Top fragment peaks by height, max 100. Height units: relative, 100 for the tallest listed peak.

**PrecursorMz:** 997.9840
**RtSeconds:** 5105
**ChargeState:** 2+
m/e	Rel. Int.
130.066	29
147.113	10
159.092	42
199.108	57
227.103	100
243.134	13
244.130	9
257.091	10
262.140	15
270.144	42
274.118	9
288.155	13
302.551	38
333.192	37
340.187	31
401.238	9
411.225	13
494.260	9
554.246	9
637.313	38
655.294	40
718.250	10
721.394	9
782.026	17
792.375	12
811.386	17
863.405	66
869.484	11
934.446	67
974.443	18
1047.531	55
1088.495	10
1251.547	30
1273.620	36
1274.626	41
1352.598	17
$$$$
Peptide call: STVLELTYNYGVTEYDK (confidence 99%)
Chemical formula: C90H135N19O32
Calculated monoisotopic mass: 1993.9521 Da
Share of listed intensity explained: 24%
Bonds covered: 11 of 16
Protein: Lactoylglutathione lyase (KK1_016150, A0A151T3M1)
Residues: 270-286
Species: Cajanus cajan
Fragment annotation: b3-H2O (270.144) | y5 (655.294) | y10 (1251.547) | y8 (974.443) | y11 (1352.598) | y7 (811.386) | y2 (262.140) | b3 (288.155) | y9 (1088.495) | y1 (147.113) | y4 (554.246) | b4 (401.238) | y2-H2O (244.130)

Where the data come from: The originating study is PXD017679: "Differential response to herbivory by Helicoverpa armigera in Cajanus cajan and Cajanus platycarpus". The sample was prepared from Cajanus cajan. Sample conditions: material: leaf. The digestion used trypsin. The measurements were made on Q Exactive HF.